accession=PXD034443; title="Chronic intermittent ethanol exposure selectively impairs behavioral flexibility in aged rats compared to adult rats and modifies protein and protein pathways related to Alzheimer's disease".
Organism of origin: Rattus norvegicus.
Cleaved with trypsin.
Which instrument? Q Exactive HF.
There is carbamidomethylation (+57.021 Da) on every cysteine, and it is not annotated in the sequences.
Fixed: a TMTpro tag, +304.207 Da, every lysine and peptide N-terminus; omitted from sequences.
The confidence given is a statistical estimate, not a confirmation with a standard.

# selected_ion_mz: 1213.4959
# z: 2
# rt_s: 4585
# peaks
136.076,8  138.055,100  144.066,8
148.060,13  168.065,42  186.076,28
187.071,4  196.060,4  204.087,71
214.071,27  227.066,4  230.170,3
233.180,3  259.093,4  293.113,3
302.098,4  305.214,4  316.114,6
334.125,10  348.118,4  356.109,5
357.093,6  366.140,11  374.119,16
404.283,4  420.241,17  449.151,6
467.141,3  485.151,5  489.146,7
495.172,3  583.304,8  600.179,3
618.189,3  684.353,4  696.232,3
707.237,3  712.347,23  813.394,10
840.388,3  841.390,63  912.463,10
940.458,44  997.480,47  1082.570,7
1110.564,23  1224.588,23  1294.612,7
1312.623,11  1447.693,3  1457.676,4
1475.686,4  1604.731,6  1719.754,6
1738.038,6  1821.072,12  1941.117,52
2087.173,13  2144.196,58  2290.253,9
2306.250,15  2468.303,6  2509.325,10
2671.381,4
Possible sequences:
- DYEEVGIDSYEDEDEGEE: 98%
Chemical formula: C95[13C]7H145N19[15N]2O47 | Error: -0.2 ppm | Bond coverage: 13 of 17 | Stretches of unproven order: D8-S9, E13-E15, G16-E17
Fragment matches: 136.076 = immonium Y, 148.060 = y1, 259.093 = y2-H2O, 302.098 = DEG internal, 305.214 = cleaved tag, 316.114 = y3-H2O, 334.125 = y3, 356.109 = EDE-H2O internal, 374.119 = EDE internal, 420.241 = b1, 489.146 = EDED internal, 495.172 = DSYE internal, 583.304 = b2, 684.353 = a3, 707.237 = y6, 712.347 = b3, 813.394 = a4, 841.390 = b4, 912.463 = a5, 940.458 = b5, 997.480 = b6, 1082.570 = a7, 1110.564 = b7, 1294.612 = b9-H2O, 1312.623 = b9, 1447.693 = a10, 1457.676 = b10-H2O, 1475.686 = b10, 1604.731 = b11, 1719.754 = b12